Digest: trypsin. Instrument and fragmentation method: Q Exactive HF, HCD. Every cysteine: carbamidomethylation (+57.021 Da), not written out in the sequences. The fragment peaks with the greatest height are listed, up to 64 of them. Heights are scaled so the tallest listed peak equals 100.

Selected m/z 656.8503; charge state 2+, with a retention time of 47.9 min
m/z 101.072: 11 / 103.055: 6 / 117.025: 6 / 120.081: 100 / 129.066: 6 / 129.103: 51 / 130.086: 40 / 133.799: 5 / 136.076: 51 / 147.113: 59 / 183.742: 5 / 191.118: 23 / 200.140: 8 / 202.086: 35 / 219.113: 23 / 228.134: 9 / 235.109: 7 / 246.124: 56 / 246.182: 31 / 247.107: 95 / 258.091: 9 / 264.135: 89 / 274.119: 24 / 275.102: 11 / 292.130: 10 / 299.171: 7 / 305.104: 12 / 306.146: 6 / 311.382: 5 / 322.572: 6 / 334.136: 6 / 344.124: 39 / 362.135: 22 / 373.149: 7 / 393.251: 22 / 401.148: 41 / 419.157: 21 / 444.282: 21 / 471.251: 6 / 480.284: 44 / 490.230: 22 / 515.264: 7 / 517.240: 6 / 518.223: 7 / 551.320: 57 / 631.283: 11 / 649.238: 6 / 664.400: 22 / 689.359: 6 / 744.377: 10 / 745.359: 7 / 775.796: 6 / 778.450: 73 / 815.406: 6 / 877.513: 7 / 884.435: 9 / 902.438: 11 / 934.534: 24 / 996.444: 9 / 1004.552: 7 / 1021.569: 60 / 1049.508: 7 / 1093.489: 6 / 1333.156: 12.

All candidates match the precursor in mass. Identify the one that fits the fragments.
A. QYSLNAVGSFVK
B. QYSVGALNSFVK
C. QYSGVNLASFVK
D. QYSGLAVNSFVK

Option C. Matched b and y ions by option: 7 for A, 8 for B, 11 for C and 8 for D.

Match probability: 99%
Marked peaks:
147.113,y1
246.182,y2
393.251,y3
480.284,y4
551.320,y5
664.400,y6
778.450,y7
877.513,y8
934.534,y9
1021.569,y10
292.130,b2
129.103,y1-H2O
130.086,y1-NH3
1004.552,y10-NH3
274.119,b2-H2O
275.102,b2-NH3
362.135,b3-NH3
419.157,b4-NH3
517.240,b5-H2O
518.223,b5-NH3
631.283,b6-H2O
744.377,b7-H2O
745.359,b7-NH3
815.406,b8-H2O
902.438,b9-H2O
1049.508,b10-H2O
101.072,a1
264.135,a2
200.140,int(NL-CO)
228.134,int(NL)
235.109,int(SF)
299.171,int(NLA)
306.146,int(ASF)
120.081,imm(F)
136.076,imm(Y)